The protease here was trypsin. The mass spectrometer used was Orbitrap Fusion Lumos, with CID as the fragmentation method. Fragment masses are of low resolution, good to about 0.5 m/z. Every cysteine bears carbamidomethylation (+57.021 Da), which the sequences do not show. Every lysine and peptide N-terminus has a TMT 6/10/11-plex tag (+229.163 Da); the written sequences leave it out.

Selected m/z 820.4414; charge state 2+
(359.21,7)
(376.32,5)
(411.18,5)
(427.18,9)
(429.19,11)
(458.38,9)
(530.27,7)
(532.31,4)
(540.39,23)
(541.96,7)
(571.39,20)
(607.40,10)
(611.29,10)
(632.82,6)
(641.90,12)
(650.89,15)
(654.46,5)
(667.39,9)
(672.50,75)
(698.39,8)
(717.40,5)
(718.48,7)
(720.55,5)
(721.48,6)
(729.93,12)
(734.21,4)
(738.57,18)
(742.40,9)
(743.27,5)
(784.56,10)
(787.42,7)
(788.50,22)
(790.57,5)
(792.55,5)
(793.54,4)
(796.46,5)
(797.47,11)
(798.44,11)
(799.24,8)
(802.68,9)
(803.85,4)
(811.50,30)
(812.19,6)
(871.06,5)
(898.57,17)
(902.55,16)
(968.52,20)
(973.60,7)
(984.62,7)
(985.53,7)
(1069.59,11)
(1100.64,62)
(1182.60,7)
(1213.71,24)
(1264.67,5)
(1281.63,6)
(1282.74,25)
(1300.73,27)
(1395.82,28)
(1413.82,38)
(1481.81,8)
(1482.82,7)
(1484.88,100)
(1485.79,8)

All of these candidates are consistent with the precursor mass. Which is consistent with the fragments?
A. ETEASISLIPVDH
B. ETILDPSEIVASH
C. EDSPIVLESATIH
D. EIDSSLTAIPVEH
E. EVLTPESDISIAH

E, which is EVLTPESDISIAH.

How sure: 99%
Identified fragments:
- b12+, 1484.88
- b4+, 672.50
- b8+, 1100.64
- b11+, 1413.82
- prec-H2O++, 811.50
- b11-H2O+, 1395.82
- b10+, 1300.73
- b10-H2O+, 1282.74
- b9+, 1213.71
- y5+, 540.39
- y9+, 968.52
- b3+, 571.39
- b6+, 898.57
- y10+, 1069.59
- b2+, 458.38
- y7+, 742.40
- y4+ or y8-H2O++, 427.18
- b12+ M+1, 1485.79
- y11+, 1182.60
- b1+, 359.21
- b7+, 985.53
- y12+, 1281.63
- b4-H2O+, 654.46
- y7+ M+1, 743.27